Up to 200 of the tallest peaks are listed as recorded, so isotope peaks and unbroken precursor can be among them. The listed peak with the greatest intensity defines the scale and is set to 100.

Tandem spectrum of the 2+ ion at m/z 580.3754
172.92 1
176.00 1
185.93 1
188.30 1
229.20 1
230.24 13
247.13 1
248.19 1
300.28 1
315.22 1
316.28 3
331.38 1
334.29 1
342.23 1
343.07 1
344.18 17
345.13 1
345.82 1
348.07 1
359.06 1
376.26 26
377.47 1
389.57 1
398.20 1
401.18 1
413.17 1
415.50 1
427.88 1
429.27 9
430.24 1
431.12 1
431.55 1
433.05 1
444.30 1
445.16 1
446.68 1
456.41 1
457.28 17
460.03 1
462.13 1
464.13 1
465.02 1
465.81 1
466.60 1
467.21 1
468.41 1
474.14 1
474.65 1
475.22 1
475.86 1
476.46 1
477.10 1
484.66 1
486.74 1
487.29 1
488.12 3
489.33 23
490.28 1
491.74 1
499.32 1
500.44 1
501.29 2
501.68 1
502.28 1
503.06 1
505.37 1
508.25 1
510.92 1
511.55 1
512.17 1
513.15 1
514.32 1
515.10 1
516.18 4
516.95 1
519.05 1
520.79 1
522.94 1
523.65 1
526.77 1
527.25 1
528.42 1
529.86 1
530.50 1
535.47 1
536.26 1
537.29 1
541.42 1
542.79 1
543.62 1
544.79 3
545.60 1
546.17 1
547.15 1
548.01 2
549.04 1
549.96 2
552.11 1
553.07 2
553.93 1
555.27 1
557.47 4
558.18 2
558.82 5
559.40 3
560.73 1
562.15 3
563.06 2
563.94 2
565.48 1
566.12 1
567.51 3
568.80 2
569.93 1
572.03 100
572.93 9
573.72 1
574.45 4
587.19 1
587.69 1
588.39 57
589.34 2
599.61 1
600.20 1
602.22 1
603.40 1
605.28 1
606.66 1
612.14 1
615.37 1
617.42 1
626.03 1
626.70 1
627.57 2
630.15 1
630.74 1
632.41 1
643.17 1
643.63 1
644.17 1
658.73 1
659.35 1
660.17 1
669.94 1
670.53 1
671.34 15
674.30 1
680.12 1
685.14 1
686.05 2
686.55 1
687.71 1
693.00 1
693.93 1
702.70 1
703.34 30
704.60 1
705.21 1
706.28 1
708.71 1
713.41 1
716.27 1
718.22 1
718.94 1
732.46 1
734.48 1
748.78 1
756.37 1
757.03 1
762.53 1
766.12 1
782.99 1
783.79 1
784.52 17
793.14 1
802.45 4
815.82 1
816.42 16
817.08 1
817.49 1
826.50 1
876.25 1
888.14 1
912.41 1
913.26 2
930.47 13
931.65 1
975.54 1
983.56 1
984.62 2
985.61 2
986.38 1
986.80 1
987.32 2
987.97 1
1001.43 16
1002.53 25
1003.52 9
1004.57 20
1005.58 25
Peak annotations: 588.39 b(4), 376.26 y(1), 489.33 b(3), 457.28 y(2)-H2O, 784.52 b(6), 671.34 y(4), 589.34 b(4) isotope, 490.28 b(3) isotope
Top hit: (tmt)-TGTVPVK(tmt) [0.80]; or other [0.20]
Precursor neutral mass: 1158.736 Da

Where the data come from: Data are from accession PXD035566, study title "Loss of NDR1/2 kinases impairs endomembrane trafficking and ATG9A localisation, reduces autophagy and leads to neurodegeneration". The sample was sourced from Mus musculus. Protease for the digest: trypsin. The mass spectrometer used was Orbitrap Eclipse, with CID as the fragmentation method. Fragment masses are of low resolution, good to about 0.5 m/z.